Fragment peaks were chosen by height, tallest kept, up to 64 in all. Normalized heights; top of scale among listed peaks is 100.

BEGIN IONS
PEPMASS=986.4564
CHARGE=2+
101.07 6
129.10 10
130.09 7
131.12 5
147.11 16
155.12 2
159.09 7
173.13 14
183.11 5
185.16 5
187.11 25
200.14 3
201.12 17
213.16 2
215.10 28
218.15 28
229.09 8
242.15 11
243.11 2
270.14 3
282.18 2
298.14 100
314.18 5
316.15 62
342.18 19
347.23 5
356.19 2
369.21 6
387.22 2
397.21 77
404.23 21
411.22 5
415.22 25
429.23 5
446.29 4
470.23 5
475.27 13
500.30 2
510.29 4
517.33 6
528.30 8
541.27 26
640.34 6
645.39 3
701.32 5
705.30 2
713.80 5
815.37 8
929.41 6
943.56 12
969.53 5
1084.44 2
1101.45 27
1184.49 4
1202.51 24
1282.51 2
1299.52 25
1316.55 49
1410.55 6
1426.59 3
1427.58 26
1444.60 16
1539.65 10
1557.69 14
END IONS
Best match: DVTVLQNTDGNNN[-17.0265]EAWAK 0.60; or DVTVLQNTDGNN[-17.0265]NEAWAK 0.10
Same sequence; the site is what is uncertain.
Measured neutral mass: 1970.898 Da
Fragment assignments, assuming the first: 101.07: imm Q; 129.10: y1-H2O; 130.09: y1-NH3; 147.11: y1; 159.09: imm W; 185.16: internal VL-CO; 187.11: a2; 200.14: y2-H2O; 201.12: y2-NH3; 213.16: internal VL; 215.10: b2; 218.15: y2; 229.09: internal NN; 242.15: internal LQ; 243.11: internal QN; 298.14: b3-H2O; 316.15: b3; 356.19: internal LQN; 387.22: a4; 397.21: b4-H2O; 404.23: y3; 415.22: b4; 475.27: y4; 500.30: a5; 510.29: b5-H2O; 528.30: b5; 701.32: y6; 713.80: y13-H2O^2+; 815.37: y7; 929.41: y8; 1101.45: y10; 1184.49: y11-H2O; 1202.51: y11; 1299.52: y12-NH3; 1316.55: y12; 1426.59: y13-H2O; 1427.58: y13-NH3; 1444.60: y13; 1557.69: y14

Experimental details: Sample organism: Homo sapiens. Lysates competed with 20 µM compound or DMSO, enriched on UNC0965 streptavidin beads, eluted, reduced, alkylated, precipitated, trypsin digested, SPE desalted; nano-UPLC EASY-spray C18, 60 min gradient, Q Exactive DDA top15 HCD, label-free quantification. The sample: strain: peripheral blood mononuclear cells; material: whole cell lysate; extract: affinity pull-down on immobilised UNC0965 (biotinylated UNC0638). The digesting enzyme was trypsin. Mass spectrometer used: Q Exactive. The peak lists were processed by MaxQuant, which moves fragments of known charge to their 1+ m/z.